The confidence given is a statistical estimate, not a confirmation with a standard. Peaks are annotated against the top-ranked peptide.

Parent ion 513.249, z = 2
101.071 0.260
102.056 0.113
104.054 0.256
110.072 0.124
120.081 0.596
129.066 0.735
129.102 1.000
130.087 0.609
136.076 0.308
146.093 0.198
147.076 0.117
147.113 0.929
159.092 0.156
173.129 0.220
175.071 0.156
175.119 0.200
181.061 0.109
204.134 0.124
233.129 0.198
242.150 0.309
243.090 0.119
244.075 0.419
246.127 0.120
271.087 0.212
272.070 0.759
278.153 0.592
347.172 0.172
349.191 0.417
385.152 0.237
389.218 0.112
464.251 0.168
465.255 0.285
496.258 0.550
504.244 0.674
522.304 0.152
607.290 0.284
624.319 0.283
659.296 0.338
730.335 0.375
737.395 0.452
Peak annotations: y1 at 147.113; y2 at 278.153; y3 at 349.191; y4 at 496.258; y5 at 624.319; y6 at 737.395; y1-H2O at 129.102; y1-NH3 at 130.087; y5-NH3 at 607.290; b2-H2O at 271.087; b2-NH3 at 272.070; b3-NH3 at 385.152; b5-H2O at 659.296; b6-H2O at 730.335; a1 at 101.071; p-H2O 2+ at 504.244; internal LQ at 242.150; internal QFA at 347.172; internal LQF at 389.218; imm(M) at 104.054; imm(F) at 120.081
Likeliest peptide: QC(cam)LQFAMK
Reliability: 0.99
Close rivals: -
Formula: C44H72N12O12S2 | Share of listed intensity explained: 70% | Backbone bonds with an ion: 6 of 7 | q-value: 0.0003 | Source protein: Methyl-CpG-binding domain protein 1 (MBD1, Q9UIS9) | Organism: Homo sapiens | Precursor neutral mass: 1024.483 Da

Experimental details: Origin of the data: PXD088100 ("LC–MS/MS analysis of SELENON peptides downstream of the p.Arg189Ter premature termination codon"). Sample species: Homo sapiens. Experimental condition: strain: HEK293; material: cultured cells; genotype: expressing SELENON R189* nonsense variant (FLAG-tagged); treatment: sodium selenite; dose: 1 µM; extract: whole-cell lysate, gel-separated. Enzyme used for proteolysis: trypsin. Instrument: Q Exactive, HCD.